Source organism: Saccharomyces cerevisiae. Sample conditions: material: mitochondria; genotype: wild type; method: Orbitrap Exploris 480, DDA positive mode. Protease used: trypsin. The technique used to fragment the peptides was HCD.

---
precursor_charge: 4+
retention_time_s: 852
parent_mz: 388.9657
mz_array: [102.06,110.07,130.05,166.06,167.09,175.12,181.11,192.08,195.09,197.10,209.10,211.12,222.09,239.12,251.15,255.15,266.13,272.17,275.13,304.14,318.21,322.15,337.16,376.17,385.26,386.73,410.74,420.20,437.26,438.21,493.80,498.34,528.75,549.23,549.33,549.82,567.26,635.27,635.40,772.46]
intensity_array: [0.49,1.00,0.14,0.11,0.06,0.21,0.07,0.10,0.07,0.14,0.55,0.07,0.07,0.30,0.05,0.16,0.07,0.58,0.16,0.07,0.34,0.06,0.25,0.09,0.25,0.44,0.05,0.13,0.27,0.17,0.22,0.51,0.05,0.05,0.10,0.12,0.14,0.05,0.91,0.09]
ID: AHQTELTHHLLPR - almost certain
Modified residues: none; Molecular formula: C68H109N23O19; Calculated mass: 1551.8270 Da; Precursor error: +4.3 ppm; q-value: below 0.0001; Protein match: Cytochrome b-c1 complex subunit 7, mitochondrial (QCR7, P00128); Residues: 78-90; Taxon: Saccharomyces cerevisiae; Precursor neutral mass: 1551.834 Da; Order not fixed by the main ion series: A1-H2
Identified fragments: H immonium 110.07, y5 635.40, y2 272.17, b2 209.10, y4 498.34, E immonium 102.06, y6++ 386.73, y5++ 318.21, internal-TH 239.12, y7++ 437.26, y3 385.26, b3 337.16, y8++ 493.80, y1 175.12, b4 438.21, b5-H2O++ 275.13, y2-NH3 255.15, b5 567.26, b4-H2O 420.20, y6 772.46, internal-THH 376.17, a2 181.11, internal-HQ 266.13, internal-TH-CO 211.12, internal-HL 251.15